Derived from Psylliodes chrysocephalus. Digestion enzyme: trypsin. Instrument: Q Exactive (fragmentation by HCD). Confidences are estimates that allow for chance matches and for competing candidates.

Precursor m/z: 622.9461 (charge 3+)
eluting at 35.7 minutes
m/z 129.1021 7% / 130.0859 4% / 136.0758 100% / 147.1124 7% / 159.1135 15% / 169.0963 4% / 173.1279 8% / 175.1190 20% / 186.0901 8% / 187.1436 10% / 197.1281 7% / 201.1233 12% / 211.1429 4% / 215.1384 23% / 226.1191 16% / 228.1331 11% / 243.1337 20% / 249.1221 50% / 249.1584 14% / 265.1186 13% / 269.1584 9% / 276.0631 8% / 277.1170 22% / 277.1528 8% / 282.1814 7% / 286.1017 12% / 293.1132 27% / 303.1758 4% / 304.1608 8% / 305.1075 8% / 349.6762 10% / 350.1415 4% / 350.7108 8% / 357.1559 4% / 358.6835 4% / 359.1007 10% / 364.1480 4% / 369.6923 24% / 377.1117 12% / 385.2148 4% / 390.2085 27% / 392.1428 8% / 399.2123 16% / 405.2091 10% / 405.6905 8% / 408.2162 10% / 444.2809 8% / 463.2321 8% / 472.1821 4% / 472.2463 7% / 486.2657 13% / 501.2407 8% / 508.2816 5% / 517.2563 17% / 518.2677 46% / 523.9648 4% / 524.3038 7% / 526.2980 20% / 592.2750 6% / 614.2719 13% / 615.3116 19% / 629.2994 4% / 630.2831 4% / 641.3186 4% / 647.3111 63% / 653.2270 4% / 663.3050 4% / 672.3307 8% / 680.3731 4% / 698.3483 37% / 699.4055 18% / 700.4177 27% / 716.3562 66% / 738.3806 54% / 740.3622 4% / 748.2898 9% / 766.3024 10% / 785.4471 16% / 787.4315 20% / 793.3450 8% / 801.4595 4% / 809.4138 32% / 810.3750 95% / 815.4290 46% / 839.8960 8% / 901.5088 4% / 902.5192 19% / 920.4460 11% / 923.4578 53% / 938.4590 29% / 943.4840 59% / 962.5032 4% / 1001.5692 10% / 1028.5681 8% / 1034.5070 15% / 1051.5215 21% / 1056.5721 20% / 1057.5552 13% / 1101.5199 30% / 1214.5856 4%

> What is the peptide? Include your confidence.
FEDC(cam)TLYEAPDHLEK (firm, 99%)

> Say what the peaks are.
y1-H2O at 129.1021 | y1-NH3 at 130.0859 | imm Y at 136.0758 | y1 at 147.1124 | a2 at 249.1221 | b2 at 277.1170 | internal DC(cam)T-H2O at 359.1007 | a3 at 364.1480 | y6 2+ at 369.6923 | internal DC(cam)T at 377.1117 | b3 at 392.1428 | y7 2+ at 405.2091 | internal PDHL at 463.2321 | y4-H2O at 508.2816 | y4 at 526.2980 | internal PDHLE at 592.2750 | y5 at 641.3186 | b5 at 653.2270 | y6 at 738.3806 | b6-H2O at 748.2898 | b6 at 766.3024 | y7 at 809.4138 | y8-H2O at 920.4460 | y8 at 938.4590 | y9 at 1101.5199 | y10 at 1214.5856
Probable co-eluting peptide: TRLDETVQLYEQSQR, 3+, precursor 622.65. Ions: y1 at 175.1190 | y2 at 303.1758 | y3 at 390.2085 | b4 at 486.2657 | y4 at 518.2677 | b5 at 615.3116 | y5 at 647.3111 | b6 at 716.3562 | y6 at 810.3750 | b7 at 815.4290 | y7 at 923.4578 | b8 at 943.4840 | b9 at 1056.5721